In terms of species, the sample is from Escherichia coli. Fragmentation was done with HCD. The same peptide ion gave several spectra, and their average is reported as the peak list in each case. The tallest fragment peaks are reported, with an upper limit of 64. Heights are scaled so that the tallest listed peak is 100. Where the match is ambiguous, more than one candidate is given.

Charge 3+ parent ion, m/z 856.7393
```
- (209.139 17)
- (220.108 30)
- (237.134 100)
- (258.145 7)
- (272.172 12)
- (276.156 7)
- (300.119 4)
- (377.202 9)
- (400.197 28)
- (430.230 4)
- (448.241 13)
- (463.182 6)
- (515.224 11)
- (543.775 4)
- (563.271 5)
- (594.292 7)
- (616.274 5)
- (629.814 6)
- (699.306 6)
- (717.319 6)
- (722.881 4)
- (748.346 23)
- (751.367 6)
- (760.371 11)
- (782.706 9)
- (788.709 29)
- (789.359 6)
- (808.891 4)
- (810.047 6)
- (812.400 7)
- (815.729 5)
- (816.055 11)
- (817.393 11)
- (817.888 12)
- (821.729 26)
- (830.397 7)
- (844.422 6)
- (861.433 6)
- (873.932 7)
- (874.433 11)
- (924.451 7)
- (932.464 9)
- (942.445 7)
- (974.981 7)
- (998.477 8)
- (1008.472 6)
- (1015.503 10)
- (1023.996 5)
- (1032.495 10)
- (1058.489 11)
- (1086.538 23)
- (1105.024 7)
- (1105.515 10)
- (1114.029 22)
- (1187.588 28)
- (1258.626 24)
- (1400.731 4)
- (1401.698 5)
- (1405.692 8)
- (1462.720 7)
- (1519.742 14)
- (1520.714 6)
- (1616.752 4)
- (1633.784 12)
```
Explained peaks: y2 +EK at 276.156; y3 +T at 377.202; y4 +A at 448.241; y5 +D at 563.271; y7 +NA at 748.346; y8 +L at 861.433; y9 +A at 932.464; b2 +VH at 237.134; b3 +Y at 400.197; b4 +D at 515.224; b5 +T at 616.274; b6 +T at 717.319; b7 +L at 830.397; b10 +NGG at 1058.489; y2-H2O at 258.145; y4-H2O at 430.230; b6-H2O at 699.306; b7-H2O at 812.400; a2 at 209.139
Leading candidate: VHYDTTLNGGFATAM[+57.0215]ALNADATEK
Confidence: 0.99
Mods: carbamidomethylation on M15
Intensity explained: 37%
Bonds covered: 14 of 23